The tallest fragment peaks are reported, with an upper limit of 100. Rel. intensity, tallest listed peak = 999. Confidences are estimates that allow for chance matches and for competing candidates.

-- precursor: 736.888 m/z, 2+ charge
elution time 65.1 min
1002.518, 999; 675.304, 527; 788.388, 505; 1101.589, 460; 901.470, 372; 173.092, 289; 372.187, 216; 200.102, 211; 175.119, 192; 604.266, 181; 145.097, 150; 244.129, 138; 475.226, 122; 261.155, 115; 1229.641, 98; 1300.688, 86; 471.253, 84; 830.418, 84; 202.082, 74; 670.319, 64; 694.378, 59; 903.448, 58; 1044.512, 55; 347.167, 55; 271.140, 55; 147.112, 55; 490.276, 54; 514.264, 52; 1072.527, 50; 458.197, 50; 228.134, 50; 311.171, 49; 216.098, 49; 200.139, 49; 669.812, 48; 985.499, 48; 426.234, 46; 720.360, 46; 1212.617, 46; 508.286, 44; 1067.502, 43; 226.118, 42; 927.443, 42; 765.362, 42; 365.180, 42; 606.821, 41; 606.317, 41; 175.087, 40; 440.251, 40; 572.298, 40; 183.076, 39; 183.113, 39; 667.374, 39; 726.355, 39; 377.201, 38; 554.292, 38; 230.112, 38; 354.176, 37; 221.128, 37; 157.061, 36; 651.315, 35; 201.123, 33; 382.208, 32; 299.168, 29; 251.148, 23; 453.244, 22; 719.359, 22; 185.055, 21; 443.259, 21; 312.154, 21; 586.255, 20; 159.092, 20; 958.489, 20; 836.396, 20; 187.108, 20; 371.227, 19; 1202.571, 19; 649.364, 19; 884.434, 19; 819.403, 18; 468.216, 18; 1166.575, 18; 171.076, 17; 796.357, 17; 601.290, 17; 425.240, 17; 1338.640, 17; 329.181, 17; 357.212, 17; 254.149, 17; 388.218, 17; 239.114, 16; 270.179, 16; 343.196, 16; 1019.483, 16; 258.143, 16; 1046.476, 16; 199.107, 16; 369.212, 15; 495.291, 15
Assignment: TAAQVTLLAEQGDR (confidence 0.99)
Explained intensity: 73%
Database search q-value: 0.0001
Protein: Kinesin-like protein KIFC1 (Kifc1, Q5XI63)
Residues: 296-309
Neutral mass: 1471.761 Da
Residues whose order the peaks leave open: T1-A2, G12-D13
Identified fragments: 175.119 [y1], 347.167 [y3], 475.226 [y4], 604.266 [y5], 675.304 [y6], 788.388 [y7], 901.470 [y8], 1002.518 [y9], 1101.589 [y10], 1229.641 [y11], 1300.688 [y12], 173.092 [b2], 244.129 [b3], 372.187 [b4], 471.253 [b5], 572.298 [b6], 458.197 [y4-NH3], 586.255 [y5-H2O], 985.499 [y9-NH3], 1212.617 [y11-NH3], 606.317 [y11-H2O++], 606.821 [y11-NH3++], 226.118 [b3-H2O], 354.176 [b4-H2O], 453.244 [b5-H2O], 554.292 [b6-H2O], 667.374 [b7-H2O], 145.097 [a2], 443.259 [a5], 183.113 [int VT-H2O], 200.102 [int AQ], 200.139 [int QV-CO], 201.123 [int VT], 228.134 [int QV], 271.140 [int AAQ], 299.168 [int AQV], 311.171 [int QVT-H2O], 329.181 [int QVT]

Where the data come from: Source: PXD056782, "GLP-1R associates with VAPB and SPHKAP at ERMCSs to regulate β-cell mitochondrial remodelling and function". The sample analysed here came from Rattus norvegicus. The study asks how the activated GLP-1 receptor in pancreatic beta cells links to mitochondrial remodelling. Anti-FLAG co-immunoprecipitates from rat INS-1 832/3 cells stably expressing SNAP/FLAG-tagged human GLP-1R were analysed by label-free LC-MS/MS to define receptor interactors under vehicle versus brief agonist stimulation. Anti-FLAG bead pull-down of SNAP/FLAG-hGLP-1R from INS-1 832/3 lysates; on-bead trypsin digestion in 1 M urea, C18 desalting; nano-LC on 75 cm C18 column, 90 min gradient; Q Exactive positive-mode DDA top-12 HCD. Sample conditions: material: beta cell line (insulinoma cells); extract: anti-FLAG co-immunoprecipitate, on-bead tryptic digest. Proteins were subjected to digestion with trypsin. Fragmentation was carried out by HCD, with Q Exactive as the instrument.